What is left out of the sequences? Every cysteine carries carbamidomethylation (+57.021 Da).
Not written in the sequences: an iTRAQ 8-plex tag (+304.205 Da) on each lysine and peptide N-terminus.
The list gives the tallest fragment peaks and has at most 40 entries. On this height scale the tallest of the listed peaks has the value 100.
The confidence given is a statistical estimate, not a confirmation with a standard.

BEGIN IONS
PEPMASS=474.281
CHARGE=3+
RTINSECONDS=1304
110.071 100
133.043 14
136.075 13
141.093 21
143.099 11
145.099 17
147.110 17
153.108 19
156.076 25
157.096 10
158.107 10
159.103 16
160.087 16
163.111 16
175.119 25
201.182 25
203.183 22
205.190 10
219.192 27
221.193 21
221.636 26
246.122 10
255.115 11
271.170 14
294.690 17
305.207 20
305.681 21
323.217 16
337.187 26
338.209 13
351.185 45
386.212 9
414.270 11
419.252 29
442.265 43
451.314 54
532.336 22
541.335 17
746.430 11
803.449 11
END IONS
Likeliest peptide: NLVDSHK
Certainty: 0.99
Next best: none close
Formula: C48[13C]14H105N17[15N]2O18
Share of listed intensity explained: 29%
Bond coverage: 5 of 6
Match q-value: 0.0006
Source protein: Adenylosuccinate synthetase (C7M84_015751, A0A423SPS9)
Position in protein: 110-116
Taxon: Penaeus vannamei
Observed mass: 1419.821 Da
What each peak is: 110.071 is immonium H, 294.690 is y2 2+, 338.209 is y3 2+, 419.252 is b1, 451.314 is y1, 532.336 is b2, 746.430 is b4

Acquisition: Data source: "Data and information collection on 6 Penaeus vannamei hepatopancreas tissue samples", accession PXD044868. The sample was obtained from Penaeus vannamei. Sample details: material: hepatopancreas; treatment: white spot syndrome virus infection; time: 12 h post infection. Proteolytic enzyme: trypsin. Instrument for these spectra: Q Exactive HF.